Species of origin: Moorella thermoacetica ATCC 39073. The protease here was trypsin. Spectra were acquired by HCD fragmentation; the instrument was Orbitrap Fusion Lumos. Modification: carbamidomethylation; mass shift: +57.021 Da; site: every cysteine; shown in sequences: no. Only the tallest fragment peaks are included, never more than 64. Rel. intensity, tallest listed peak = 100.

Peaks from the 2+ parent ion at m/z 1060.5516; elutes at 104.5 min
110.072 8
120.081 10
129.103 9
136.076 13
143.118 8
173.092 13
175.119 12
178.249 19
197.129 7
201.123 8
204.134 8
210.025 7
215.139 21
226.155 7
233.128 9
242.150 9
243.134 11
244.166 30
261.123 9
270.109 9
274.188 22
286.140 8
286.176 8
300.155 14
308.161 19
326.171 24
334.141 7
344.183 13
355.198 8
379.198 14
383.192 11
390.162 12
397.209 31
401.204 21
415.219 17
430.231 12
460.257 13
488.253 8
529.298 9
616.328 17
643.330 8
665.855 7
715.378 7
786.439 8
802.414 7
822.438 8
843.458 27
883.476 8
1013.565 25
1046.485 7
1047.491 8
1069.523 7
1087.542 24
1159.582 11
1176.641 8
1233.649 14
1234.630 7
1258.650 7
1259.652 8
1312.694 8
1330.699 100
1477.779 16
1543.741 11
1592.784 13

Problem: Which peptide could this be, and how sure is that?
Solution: EITALDFPGYGIGGLSVGEPK, 99%

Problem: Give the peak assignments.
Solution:
120.081: imm(F)
129.103: y1-H2O
136.076: imm(Y)
173.092: internal TA
201.123: internal LS
215.139: a2
226.155: y2-H2O
243.134: b2
244.166: y2
286.140: internal VGE
286.176: internal ITA
300.155: internal ALD
326.171: b3-H2O
344.183: b3
355.198: y3-H2O
383.192: internal VGEP
397.209: b4-H2O
401.204: internal TALD
415.219: b4
430.231: y4
488.253: internal PGYGI
529.298: y5
616.328: y6
643.330: b6
665.855: y14++
786.439: y8
843.458: y9
1013.565: y11
1233.649: y13
1312.694: y14-H2O
1330.699: y14
1477.779: y15
1592.784: y16

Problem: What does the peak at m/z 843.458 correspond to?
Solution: The m/z 843.458 peak is y9, meaning the last 9 residues (GGLSVGEPK), charge 1+.

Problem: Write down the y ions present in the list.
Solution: y2, y4, y5, y6, y8, y9, y11, y13, y14, y15 and y16.

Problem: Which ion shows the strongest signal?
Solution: The signal at m/z 1330.699 corresponds to y14, namely the last 14 residues (PGYGIGGLSVGEPK), charge 1+.

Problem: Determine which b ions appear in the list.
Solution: b2, b3, b4 and b6.